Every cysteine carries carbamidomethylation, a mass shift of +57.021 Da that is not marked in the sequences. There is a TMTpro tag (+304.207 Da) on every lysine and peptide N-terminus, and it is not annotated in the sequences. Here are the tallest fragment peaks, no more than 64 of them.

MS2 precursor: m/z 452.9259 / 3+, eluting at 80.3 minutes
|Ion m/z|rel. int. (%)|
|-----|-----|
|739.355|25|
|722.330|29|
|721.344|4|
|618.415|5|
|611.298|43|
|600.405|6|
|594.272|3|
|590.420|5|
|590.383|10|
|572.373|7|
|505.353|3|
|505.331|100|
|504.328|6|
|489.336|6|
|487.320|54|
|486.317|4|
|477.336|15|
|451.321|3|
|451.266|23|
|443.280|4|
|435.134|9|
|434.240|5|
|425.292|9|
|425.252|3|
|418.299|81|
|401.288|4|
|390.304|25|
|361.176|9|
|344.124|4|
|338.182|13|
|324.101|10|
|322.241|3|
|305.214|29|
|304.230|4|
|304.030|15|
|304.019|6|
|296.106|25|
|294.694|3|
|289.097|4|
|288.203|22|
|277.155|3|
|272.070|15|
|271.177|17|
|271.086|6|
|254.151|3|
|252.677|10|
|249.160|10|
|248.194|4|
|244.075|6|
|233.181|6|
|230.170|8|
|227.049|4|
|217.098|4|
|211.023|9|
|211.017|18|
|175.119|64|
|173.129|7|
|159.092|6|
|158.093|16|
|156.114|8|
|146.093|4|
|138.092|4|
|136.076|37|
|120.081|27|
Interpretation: LSIQCYLR
Estimated confidence: 99%
Modified residues: only the fixed ones | Mass error: +0.2 ppm | Cleavages seen: 7 of 7 | Protein: Hydroxymethylglutaryl-CoA synthase, mitochondrial (Hmgcs2, P22791) | Position in protein: 257-264 | Species: Rattus norvegicus | Residues the ladder does not order: none
Explained peaks:
mz,ion
136.076,immonium Y
158.093,y1-NH3
175.119,y1
249.160,int(YL-CO)
271.177,y2-NH3
277.155,int(YL)
288.203,y2
289.097,int(QC)
296.106,int(CY-CO)
305.214,cleaved tag
324.101,int(CY)
390.304,a1
418.299,b1
434.240,y3-NH3
451.266,y3
477.336,a2
487.320,b2-H2O
505.331,b2
590.420,a3
594.272,y4-NH3
600.405,b3-H2O
611.298,y4
618.415,b3
722.330,y5-NH3
739.355,y5

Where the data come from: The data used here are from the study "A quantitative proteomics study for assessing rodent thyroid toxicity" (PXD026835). The sample is from Rattus norvegicus. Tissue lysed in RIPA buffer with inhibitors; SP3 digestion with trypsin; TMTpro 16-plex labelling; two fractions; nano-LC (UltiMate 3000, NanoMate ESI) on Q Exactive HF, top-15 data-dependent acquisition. Conditions of this sample: strain: Wistar (RjHan:WI), male; material: liver; fraction: 1. The proteins were cleaved with trypsin. Acquisition: HCD on Q Exactive HF.